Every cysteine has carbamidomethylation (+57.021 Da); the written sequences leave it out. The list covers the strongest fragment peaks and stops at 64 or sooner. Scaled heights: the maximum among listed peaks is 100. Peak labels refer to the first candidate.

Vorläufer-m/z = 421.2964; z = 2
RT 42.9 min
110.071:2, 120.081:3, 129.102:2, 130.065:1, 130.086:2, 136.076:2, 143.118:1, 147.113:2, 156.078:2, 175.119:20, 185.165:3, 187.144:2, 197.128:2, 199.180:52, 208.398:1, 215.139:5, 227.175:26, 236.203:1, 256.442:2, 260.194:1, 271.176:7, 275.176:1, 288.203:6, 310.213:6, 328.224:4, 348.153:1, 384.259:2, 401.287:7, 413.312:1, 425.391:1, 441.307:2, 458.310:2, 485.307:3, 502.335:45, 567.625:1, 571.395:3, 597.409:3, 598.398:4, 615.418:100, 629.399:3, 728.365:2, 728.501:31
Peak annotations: y1 175.119; y2 288.203; y3 401.287; y4 502.335; y5 615.418; y6 728.501; b2 227.175; b4 441.307; y2-NH3 271.176; y3-NH3 384.259; y4-NH3 485.307; y5-H2O 597.409; a2 199.180; a4 413.312; internal IT-CO 187.144; internal IT-H2O 197.128; internal IT 215.139; internal LIT-H2O 310.213; internal LIT 328.224
Putative peptide: ILITLIR - 99%
Mass error: -1.7 ppm
Intensity explained: 88%
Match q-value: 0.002
Observed mass: 840.578 Da
Order not shown by the fragments: none

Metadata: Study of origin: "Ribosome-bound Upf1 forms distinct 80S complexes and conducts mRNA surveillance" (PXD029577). The material is from Saccharomyces cerevisiae. Experimental condition: method: Orbitrap Fusion Lumos, C-terminal FLAG tag dataset. Cleaved with trypsin.